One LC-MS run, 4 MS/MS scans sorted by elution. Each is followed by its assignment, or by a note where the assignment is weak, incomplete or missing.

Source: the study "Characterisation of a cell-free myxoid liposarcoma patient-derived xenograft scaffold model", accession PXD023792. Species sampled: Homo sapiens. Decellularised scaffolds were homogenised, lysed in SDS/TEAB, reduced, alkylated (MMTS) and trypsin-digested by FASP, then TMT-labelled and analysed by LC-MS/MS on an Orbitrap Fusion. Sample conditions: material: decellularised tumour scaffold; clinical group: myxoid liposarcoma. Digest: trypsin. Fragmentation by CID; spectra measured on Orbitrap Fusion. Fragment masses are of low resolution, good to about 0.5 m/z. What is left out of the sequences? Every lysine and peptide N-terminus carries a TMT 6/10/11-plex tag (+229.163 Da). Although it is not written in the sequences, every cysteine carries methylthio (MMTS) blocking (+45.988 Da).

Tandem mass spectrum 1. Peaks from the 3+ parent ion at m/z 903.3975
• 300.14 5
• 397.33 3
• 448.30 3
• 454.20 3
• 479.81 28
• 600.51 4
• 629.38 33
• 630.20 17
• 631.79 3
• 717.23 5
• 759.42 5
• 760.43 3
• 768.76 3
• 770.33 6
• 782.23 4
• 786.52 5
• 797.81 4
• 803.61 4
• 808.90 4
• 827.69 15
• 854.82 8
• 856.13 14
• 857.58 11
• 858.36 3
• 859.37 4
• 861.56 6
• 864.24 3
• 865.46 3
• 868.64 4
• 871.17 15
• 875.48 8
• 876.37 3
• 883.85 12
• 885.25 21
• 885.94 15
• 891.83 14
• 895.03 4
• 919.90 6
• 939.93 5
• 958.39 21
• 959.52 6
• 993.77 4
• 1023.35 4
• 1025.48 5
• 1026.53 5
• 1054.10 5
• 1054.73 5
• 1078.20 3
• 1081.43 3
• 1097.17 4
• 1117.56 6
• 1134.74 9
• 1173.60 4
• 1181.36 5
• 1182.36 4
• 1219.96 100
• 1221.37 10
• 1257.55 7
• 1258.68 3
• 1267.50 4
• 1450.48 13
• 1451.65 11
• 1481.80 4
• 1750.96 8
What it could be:
1. CVSCPCPLSVPSNNFAEGCVLR - 0.55
Peak labels:
1257.55	b9
629.38	b9(2+)
827.69	b13(2+)
885.25	b14(2+)
958.39	b15(2+)
1267.50	b21(2+)

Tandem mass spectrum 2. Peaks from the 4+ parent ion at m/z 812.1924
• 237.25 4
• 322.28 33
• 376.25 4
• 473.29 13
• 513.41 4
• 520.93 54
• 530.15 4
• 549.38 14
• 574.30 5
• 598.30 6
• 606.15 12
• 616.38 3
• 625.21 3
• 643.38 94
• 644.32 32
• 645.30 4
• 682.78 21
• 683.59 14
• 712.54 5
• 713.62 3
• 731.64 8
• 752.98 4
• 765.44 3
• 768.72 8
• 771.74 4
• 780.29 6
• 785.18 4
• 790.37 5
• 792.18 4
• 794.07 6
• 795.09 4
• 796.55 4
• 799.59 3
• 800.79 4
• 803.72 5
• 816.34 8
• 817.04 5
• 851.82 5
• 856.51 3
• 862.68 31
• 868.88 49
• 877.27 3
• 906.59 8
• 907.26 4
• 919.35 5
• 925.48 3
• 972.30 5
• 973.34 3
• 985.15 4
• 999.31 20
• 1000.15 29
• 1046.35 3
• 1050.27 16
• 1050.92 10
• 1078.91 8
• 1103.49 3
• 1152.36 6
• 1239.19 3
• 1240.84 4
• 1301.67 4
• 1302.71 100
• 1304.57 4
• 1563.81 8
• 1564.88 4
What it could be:
1. GLLGP[+15.9949]KGP[+15.9949]PGPP[+15.9949]GPP[+15.9949]GVTGM[+15.9949]DGQP[+15.9949]GPK - 0.45
2. GLLGP[+15.9949]KGPP[+15.9949]GPPGP[+15.9949]P[+15.9949]GVTGM[+15.9949]DGQP[+15.9949]GPK - 0.20
Too few site-determining ions to place the modification firmly.
Peak labels (first sequence):
376.25	y1
473.29	y2
237.25	y2(2+)
530.15	y3
643.38	y4
322.28	y4(2+)
574.30	y9(2+)
1103.49	y21(2+)
513.41	b3
520.93	b6(2+)
549.38	b7(2+)
606.15	b8(2+)
682.78	b10(2+)
731.64	b11(2+)
816.34	b13(2+)
999.31	b17(2+)
1050.27	b18(2+)
1152.36	b20(2+)
925.48	y7-18
644.32	y4 iso1

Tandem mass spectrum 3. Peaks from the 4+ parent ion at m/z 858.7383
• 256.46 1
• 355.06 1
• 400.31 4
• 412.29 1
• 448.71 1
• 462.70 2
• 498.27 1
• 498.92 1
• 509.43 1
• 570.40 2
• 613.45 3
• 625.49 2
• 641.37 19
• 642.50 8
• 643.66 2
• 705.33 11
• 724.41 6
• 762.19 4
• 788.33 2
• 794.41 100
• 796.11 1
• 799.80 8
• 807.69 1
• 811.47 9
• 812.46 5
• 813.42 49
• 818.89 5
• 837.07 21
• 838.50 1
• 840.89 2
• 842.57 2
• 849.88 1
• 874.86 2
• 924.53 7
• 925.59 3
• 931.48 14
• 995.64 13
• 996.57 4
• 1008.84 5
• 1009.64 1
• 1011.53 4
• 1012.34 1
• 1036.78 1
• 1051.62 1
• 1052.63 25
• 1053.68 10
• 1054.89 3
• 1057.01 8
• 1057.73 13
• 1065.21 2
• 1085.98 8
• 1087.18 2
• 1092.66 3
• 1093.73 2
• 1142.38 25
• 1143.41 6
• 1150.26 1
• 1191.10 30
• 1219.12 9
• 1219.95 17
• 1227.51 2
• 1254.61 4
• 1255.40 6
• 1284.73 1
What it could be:
1. GLP[+15.9949]GAP[+15.9949]GIAGPP[+15.9949]GPP[+15.9949]GFGKP[+15.9949]GLP[+15.9949]GLKGER - 0.35
Peak labels:
1008.84	y15(2+)
1057.01	y16(2+)
705.33	y16(3+)
1085.98	y17(2+)
724.41	y17(3+)
1142.38	y18(2+)
1191.10	y19(2+)
1219.12	y20(2+)
813.42	y20(3+)
1254.61	y21(2+)
837.07	y21(3+)
931.48	y24(3+)
400.31	b2
570.40	b4
641.37	b5
811.47	b7
924.53	b8
995.64	b9
1052.63	b10
613.45	a5
794.41	b16(2+) or y19(3+)
642.50	b5 iso1
812.46	b7 iso1
925.59	b8 iso1
996.57	b9 iso1
1053.68	b10 iso1

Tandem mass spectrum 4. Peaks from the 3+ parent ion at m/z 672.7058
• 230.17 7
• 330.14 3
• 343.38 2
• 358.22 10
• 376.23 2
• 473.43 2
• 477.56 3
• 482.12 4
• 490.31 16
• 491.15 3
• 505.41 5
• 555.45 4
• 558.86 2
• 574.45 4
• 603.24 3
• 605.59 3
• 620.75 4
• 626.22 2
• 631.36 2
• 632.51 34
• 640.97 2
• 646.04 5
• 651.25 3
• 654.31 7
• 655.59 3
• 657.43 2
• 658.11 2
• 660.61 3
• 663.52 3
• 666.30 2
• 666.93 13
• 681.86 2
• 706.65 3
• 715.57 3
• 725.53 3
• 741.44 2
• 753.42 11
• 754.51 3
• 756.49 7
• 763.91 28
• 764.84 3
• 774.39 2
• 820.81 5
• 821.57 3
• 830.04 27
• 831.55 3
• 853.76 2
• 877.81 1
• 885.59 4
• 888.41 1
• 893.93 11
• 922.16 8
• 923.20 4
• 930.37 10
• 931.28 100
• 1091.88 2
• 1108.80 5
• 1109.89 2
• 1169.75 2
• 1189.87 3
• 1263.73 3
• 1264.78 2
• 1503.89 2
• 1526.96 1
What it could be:
1. QFCVPGFKN[+0.9840]NK - 0.98
Intensity explained: 42%
Backbone bonds with an ion: 8 of 10
Order not fixed by the main ion series: P5-G6, F7-K8
Peak labels:
376.23	y1
490.31	y2
555.45	y5(2+)
1263.73	y7
632.51	y7(2+)
756.49	y9(2+)
830.04	y10(2+)
358.22	b1
505.41	b2
654.31	b3
753.42	b4
706.65	b8(2+)
763.91	b9(2+)
666.93	precursor-18(3+)
491.15	y2 iso1
754.51	b4 iso1
1264.78	y7 iso1